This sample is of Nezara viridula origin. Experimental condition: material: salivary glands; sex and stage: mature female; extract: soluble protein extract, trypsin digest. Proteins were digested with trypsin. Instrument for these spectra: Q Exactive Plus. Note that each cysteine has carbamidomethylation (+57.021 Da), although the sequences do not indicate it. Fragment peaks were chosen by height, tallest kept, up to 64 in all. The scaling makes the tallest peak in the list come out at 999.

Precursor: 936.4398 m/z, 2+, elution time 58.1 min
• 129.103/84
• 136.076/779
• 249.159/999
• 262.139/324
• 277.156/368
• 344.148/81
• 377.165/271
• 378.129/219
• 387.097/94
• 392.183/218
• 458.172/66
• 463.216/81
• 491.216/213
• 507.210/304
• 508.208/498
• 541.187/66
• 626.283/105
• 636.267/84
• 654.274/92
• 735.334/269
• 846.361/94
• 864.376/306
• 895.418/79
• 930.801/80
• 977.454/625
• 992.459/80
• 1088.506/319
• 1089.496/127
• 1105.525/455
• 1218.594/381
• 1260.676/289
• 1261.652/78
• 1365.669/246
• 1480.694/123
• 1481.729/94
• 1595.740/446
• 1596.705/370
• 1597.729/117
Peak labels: 262.14 y2 +DK, 377.17 y3 +D, 508.21 y4 +M, 735.33 y6 +NI, 864.38 y7 +E, 977.45 y8 +L, 1105.53 y9 +Q, 1218.59 y10 +L, 1365.67 y11 +F, 1480.69 y12 +D, 1595.74 y13 +D, 277.16 b2 +YL, 392.18 b3 +D, 507.21 b4 +D, 654.27 b5 +F, 895.42 b7 +LQ, 129.10 y1-H2O, 846.36 y7-H2O, 1088.51 y9-NH3, 636.27 b5-H2O, 249.16 a2, 626.28 a5, 378.13 internal-DDF, 491.22 internal-LDDF, 136.08 immonium Y
Best hit: YLDDFLQLENIMDDK
Posterior probability: 0.99
Mass error: -0.4 ppm
Intensity explained: 83%
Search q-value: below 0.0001
From protein: Apoptosis-inducing factor 1, mitochondrial (NEZAVI_LOCUS4315, A0A9P0EEL4)